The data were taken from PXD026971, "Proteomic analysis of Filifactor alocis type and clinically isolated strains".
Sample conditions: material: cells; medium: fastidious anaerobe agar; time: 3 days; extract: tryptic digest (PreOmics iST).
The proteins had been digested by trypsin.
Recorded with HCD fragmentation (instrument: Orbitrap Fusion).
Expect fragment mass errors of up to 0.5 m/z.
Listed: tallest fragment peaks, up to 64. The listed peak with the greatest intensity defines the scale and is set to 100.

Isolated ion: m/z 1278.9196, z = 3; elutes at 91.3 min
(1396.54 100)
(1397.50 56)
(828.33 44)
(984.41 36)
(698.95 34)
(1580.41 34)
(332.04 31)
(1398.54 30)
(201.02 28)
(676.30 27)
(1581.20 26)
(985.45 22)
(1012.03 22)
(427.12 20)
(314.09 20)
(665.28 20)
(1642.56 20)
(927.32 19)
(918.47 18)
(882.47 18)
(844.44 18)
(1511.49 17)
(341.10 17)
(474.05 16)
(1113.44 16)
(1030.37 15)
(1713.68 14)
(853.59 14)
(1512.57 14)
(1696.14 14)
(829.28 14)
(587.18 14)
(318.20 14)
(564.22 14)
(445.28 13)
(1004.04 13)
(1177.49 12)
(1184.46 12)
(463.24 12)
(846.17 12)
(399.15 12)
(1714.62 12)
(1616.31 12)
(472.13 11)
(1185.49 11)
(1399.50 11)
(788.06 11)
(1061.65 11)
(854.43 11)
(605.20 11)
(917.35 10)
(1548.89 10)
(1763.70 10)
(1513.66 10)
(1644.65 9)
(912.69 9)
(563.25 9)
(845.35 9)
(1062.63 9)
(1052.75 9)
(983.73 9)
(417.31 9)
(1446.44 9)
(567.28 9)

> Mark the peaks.
201.02 b2+, 314.09 b3-H2O+, 332.04 b3+, 427.12 b4-H2O+, 463.24 y5+, 564.22 y6+, 587.18 b5-H2O+, 605.20 b5+, 665.28 y7+, 676.30 b6+, 698.95 y14++, 828.33 y8+, 829.28 y8+ M+1, 853.59 b15++, 917.35 a9+, 927.32 y9+ or b9-H2O+, 984.41 y10+, 985.45 y10+ M+1, 1012.03 b18++, 1061.65 b19++, 1113.44 y11+, 1184.46 y12+, 1185.49 y12+ M+1, 1396.54 y14+, 1397.50 y14+ M+1, 1511.49 y15+, 1512.57 y15+ M+1, 1580.41 y30++, 1642.56 y16+, 1696.14 y32++, 1713.68 y17+, 1714.62 y17+ M+1

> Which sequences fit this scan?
{"EAMLC[Carbamidomethyl]APATDNRM[Oxidation]DLFLGVAMDPDAEGVYTTGTSAK": "high, 90%", "EAMLC[Carbamidomethyl]APATDNRMDLFLGVAM[Oxidation]DPDAEGVYTTGTSAK": "very low, 5%"}
The peaks do not settle the modification site.